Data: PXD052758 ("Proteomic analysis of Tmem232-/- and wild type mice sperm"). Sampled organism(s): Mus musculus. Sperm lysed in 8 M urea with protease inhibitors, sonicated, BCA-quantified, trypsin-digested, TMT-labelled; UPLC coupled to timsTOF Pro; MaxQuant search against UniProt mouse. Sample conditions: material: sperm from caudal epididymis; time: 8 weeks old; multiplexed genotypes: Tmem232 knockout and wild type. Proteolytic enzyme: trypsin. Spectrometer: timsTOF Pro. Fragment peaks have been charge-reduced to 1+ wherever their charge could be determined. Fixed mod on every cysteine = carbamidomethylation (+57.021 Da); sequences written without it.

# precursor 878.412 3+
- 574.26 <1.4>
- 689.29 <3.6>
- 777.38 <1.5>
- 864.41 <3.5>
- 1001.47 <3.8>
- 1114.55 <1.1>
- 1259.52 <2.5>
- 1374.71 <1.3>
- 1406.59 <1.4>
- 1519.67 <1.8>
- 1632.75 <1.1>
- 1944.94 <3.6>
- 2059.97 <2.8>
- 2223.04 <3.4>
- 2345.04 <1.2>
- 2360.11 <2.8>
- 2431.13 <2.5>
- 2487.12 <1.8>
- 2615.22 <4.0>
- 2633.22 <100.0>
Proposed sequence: TTAHYDPDTQEFILHSPDFEAAK
Probability correct: 99%
Could also be: n/a
Monoisotopic mass: 2632.2082 Da
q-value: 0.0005
Organism: Mus musculus
Residues the ladder does not order: P7-E11, P17-E20
Fragment ions: 574.26 [b5] | 689.29 [b6] | 777.38 [y7] | 864.41 [y8] | 1001.47 [y9] | 1114.55 [y10] | 1259.52 [b11] | 1374.71 [y12] | 1406.59 [b12] | 1519.67 [b13] | 1632.75 [b14] | 1944.94 [y17] | 2059.97 [y18] | 2223.04 [y19] | 2345.04 [b20] | 2360.11 [y20] | 2431.13 [y21] | 2487.12 [b22] | 2633.22 [prec]